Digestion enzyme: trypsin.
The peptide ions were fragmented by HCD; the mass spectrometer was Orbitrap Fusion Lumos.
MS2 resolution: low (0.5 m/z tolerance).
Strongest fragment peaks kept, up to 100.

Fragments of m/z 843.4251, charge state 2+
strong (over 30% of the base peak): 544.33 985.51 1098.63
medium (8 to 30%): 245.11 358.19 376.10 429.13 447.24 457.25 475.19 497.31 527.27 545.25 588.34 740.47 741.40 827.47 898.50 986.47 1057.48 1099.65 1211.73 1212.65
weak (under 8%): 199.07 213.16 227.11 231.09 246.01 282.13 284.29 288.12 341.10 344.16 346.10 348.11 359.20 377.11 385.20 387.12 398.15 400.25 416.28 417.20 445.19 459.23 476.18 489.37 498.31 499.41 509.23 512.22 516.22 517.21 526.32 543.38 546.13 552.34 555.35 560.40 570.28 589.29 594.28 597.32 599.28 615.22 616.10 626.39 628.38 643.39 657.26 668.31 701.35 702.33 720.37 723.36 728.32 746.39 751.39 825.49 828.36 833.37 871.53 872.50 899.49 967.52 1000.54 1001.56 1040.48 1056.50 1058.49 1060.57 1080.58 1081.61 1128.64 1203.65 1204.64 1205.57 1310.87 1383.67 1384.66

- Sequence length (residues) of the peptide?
  The peptide is 16 residues long.

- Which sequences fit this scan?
  EDMVIISASPVPGNEK - almost certain

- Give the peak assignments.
  227.11  b2-H2O
245.11  b2
348.11  a3
358.19  b3-H2O
359.20  b3-H2O M+1
376.10  b3
377.11  b3 M+1
447.24  y4
457.25  b4-H2O
475.19  b4
476.18  b4 M+1
526.32  y5-H2O
527.27  y5-NH3
544.33  y5
545.25  y5 M+1
560.40  a5
570.28  b5-H2O
588.34  b5
589.29  b5 M+1
626.39  y6-NH3
643.39  y6
701.35  b6
723.36  y7-NH3
740.47  y7
741.40  y7 M+1
827.47  y8
828.36  y8 M+1
898.50  y9
899.49  y9 M+1
967.52  y10-H2O
985.51  y10
986.47  y10 M+1
1080.58  y11-H2O
1098.63  y11
1099.65  y11 M+1
1211.73  y12
1212.65  y12 M+1

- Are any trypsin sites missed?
  Zero.

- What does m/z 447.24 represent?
  mz=447.24; ion=y4; description=the last 4 residues (GNEK), charge 1+